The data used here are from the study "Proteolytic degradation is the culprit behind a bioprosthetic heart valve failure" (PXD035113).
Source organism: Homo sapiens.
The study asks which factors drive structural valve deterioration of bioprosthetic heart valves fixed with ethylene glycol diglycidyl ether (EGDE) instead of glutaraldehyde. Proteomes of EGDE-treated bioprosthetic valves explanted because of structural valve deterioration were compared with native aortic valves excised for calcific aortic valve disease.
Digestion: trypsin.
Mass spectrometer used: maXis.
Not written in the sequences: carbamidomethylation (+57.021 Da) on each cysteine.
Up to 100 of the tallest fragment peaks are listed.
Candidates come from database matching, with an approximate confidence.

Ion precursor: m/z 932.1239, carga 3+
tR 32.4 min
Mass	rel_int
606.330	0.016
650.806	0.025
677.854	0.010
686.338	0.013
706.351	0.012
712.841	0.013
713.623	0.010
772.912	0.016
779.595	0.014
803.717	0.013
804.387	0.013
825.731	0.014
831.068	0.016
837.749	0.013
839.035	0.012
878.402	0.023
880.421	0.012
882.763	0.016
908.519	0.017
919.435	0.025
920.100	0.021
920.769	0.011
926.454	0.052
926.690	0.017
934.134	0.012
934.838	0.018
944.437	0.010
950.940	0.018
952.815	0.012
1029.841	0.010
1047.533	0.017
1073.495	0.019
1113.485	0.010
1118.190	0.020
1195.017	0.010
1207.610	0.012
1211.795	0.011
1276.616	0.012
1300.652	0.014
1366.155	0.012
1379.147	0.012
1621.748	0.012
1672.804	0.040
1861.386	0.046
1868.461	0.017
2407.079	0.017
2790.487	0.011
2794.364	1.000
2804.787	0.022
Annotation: prec = 2794.364, prec-NH3+++ = 926.454, y14++ = 878.402, b16++ = 950.940, b8 = 908.519, b20 = 2407.079, b11 = 1300.652, b12++ = 686.338, y10 = 1276.616, b20-H2O++ = 1195.017
Call: LVRPEVDVMCTAFH(+15.99)DNEETFLKK, probability 0.35; else another sequence or form, probability 0.65
Observed mass: 2793.350 Da